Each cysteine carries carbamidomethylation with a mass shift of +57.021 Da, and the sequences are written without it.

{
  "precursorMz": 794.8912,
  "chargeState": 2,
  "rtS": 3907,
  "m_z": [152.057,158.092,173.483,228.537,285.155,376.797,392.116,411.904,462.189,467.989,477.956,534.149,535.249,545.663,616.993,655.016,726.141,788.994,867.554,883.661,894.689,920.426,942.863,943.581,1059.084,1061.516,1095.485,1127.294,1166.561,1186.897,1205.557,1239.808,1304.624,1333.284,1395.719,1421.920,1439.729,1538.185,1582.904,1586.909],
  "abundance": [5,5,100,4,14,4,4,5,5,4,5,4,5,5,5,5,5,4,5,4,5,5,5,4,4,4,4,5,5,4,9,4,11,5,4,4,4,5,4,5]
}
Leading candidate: NAVVGDLSAM(diox)NPGGVR - 35%
Observed mass: 1587.768 Da
What each peak is:
ion	m/z
a2	158.092
b3	285.155
y9	920.426
y12	1205.557
y13	1304.624

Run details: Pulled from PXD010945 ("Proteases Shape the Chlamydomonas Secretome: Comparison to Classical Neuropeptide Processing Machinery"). Biological source: Chlamydomonas reinhardtii. Sample details: material: soluble secretome of mating gametes; extract: SDS-PAGE gel slice, tryptic digest. The peptides come from proteins digested with trypsin. Acquisition: HCD on Orbitrap Fusion.